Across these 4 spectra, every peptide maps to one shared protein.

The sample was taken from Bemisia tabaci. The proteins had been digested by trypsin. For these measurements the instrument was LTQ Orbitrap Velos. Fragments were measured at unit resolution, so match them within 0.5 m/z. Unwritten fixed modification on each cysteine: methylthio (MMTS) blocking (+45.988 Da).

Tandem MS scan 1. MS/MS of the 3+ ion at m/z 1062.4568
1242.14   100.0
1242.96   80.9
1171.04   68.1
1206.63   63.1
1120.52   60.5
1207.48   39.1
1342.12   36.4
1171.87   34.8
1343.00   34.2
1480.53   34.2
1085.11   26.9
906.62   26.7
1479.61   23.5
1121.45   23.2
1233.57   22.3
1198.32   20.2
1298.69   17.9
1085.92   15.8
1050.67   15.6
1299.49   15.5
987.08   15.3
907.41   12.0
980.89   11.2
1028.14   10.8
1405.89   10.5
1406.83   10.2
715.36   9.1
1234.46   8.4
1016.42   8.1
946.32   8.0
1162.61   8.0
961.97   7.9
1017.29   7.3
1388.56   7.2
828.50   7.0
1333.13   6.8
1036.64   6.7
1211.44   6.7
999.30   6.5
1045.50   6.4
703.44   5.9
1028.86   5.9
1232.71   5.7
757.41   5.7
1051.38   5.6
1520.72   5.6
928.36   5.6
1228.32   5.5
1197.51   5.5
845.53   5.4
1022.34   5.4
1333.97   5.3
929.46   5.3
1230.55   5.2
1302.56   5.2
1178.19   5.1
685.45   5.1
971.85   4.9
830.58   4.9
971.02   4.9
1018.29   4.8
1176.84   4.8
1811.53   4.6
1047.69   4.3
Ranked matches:
- NIFQSIAATANNEPCCDWVGEDGAGHFVK, 99%
Assigned peaks: b6-H2O+ = 685.45 | b6+ = 703.44 | y7+ = 715.36 | b7-NH3+ = 757.41 | y8+ = 830.58 | b8+ = 845.53 | y16++ = 906.62 | b9+ = 946.32 | y17-H2O++ = 961.97 | y17++ = 971.02 | y27+++ = 987.08 | y10+ = 1016.42 | y18++ = 1028.14 | y19++ = 1085.11 | y20++ = 1120.52 | y21++ = 1171.04 | y22-H2O++ = 1197.51 | y22++ = 1206.63 | y23++ = 1242.14 | y24++ = 1298.69 | y25-H2O++ = 1333.13 | y25++ = 1342.12 | y26++ = 1405.89 | y27++ = 1479.61 | y16+ = 1811.53

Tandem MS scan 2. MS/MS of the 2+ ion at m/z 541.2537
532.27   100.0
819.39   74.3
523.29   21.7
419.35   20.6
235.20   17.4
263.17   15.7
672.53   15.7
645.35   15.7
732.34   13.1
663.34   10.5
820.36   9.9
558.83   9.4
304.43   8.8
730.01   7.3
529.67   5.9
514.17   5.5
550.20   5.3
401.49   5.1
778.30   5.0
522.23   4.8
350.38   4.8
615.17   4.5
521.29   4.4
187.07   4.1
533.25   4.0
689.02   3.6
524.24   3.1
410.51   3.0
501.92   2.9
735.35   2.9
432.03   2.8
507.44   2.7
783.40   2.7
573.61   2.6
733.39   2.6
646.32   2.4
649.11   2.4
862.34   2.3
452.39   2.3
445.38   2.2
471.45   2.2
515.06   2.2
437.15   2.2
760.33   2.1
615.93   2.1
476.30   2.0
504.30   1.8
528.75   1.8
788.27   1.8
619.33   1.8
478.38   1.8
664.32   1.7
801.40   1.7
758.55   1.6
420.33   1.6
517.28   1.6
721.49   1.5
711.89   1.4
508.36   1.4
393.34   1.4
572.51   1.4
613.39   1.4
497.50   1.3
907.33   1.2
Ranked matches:
- CLSSLLDER, 99%
Assigned peaks: a2+ = 235.20 | b2+ = 263.17 | y3+ = 419.35 | y3+ isotope = 420.33 | b4+ = 437.15 | y4-H2O+ = 514.17 | y4-H2O+ isotope = 515.06 | a5+ = 522.23 | b5+ = 550.20 | y5+ = 645.35 | y5+ isotope = 646.32 | b6+ = 663.34 | b6+ isotope = 664.32 | y6+ = 732.34 | y6+ isotope = 733.39 | b7-H2O+ = 760.33 | b7+ = 778.30 | y7+ = 819.39 | y7+ isotope = 820.36

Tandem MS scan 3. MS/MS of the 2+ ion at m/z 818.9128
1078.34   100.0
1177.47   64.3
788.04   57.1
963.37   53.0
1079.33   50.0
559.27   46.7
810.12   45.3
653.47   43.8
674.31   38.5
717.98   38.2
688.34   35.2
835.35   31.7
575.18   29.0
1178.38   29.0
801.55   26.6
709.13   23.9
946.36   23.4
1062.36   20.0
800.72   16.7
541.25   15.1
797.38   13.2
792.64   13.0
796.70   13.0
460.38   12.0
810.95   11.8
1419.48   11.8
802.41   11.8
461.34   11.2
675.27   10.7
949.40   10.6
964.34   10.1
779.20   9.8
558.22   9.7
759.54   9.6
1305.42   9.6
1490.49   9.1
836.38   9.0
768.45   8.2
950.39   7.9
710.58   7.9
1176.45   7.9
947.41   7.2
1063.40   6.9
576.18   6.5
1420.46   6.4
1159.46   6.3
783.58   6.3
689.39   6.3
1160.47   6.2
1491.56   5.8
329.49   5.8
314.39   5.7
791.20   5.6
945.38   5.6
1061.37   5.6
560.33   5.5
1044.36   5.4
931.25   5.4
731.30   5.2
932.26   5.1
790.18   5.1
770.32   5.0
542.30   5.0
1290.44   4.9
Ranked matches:
- TTEKVDQFLNNEAK, 99%
Assigned peaks: b5-H2O+ = 541.25 | y5-NH3+ = 558.22 | b5+ = 559.27 | b5+ isotope = 560.33 | y5+ = 575.18 | y5+ isotope = 576.18 | y11++ = 653.47 | b6+ = 674.31 | b6+ isotope = 675.27 | y6+ = 688.34 | y6+ isotope = 689.39 | y12++ = 717.98 | y13-H2O++ = 759.54 | y13++ = 768.45 | p-H2O++ = 810.12 | y7+ = 835.35 | y7+ isotope = 836.38 | b8-H2O+ = 931.25 | y8-H2O+ = 945.38 | y8-NH3+ = 946.36 | y8-NH3+ isotope = 947.41 | b8+ = 949.40 | b8+ isotope = 950.39 | y8+ = 963.37 | y8+ isotope = 964.34 | b9-H2O+ = 1044.36 | y9-NH3+ = 1061.37 | b9+ = 1062.36 | b9+ isotope = 1063.40 | y9+ = 1078.34 | y9+ isotope = 1079.33 | b10+ = 1176.45 | y10+ = 1177.47 | y10+ isotope = 1178.38 | b11+ = 1290.44 | b12+ = 1419.48 | b12+ isotope = 1420.46 | b13+ = 1490.49 | b13+ isotope = 1491.56

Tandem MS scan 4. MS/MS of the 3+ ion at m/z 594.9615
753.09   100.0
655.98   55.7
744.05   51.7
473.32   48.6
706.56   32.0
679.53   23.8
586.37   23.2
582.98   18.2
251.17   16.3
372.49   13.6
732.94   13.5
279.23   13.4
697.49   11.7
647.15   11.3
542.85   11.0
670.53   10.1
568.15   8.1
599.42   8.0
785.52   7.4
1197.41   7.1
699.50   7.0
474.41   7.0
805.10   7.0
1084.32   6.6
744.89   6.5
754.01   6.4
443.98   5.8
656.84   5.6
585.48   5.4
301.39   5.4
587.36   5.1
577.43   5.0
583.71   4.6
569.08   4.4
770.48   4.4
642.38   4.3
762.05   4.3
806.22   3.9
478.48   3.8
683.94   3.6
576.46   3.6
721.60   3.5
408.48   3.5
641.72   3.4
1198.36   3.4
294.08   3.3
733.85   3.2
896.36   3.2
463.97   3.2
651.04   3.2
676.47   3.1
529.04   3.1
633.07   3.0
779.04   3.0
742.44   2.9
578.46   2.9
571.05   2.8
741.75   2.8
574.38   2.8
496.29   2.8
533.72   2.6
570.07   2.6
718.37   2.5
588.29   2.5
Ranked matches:
- DYFGAHTYELLTAPGK, 99%
Assigned peaks: a2+ = 251.17 | b2+ = 279.23 | y3+ = 301.39 | y4+ = 372.49 | y5+ = 473.32 | y5+ isotope = 474.41 | b8++ = 478.48 | b9++ = 542.85 | y6+ = 586.37 | y6+ isotope = 587.36 | b10++ = 599.42 | b11-H2O++ = 647.15 | y12++ = 651.04 | b11++ = 655.98 | y13-H2O++ = 670.53 | y13++ = 679.53 | b12-H2O++ = 697.49 | y7+ = 699.50 | b12++ = 706.56 | b13-H2O++ = 732.94 | y14-H2O++ = 744.05 | y14++ = 753.09

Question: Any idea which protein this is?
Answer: 6-phosphogluconate dehydrogenase, decarboxylating (BEMITA_LOCUS4717, A0A7S5HG05).

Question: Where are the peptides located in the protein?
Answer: TTEKVDQFLNNEAK (36-49), NIFQSIAATANNEPCCDWVGEDGAGHFVK (156-184), CLSSLLDER (289-297), DYFGAHTYELLTAPGK (448-463).

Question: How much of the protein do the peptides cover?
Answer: 68 of 483 residues covered (14%).